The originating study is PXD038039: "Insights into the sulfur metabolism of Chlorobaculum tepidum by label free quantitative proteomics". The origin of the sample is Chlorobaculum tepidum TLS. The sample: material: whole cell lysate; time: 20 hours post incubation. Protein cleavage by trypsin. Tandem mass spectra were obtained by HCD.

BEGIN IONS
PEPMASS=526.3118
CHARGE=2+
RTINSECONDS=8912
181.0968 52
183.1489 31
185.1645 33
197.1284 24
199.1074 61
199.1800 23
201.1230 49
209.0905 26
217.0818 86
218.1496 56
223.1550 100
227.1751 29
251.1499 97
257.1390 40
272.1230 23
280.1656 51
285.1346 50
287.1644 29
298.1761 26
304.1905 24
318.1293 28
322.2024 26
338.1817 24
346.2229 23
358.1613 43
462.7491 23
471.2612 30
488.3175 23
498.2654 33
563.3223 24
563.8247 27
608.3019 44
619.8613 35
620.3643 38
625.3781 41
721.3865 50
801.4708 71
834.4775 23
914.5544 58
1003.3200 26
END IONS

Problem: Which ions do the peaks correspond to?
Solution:
m/z 201.12: y2-NH3
m/z 218.15: y2
m/z 223.16: a2
m/z 251.15: b2
m/z 346.22: b3-H2O
m/z 358.16: LED internal
m/z 608.30: b5
m/z 721.39: b6
m/z 801.47: y7
m/z 834.48: b7
m/z 914.55: y8

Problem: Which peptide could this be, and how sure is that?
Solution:
- HLLEDLLAK (99%)

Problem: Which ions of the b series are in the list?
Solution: b2, b5, b6 and b7.

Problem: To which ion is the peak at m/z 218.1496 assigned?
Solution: The peak at m/z 218.1496 comes from y2, that is, the last 2 residues (AK), charge 1+.

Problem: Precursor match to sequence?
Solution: The theoretical m/z is 526.3109, which gives an error of +1.6 ppm.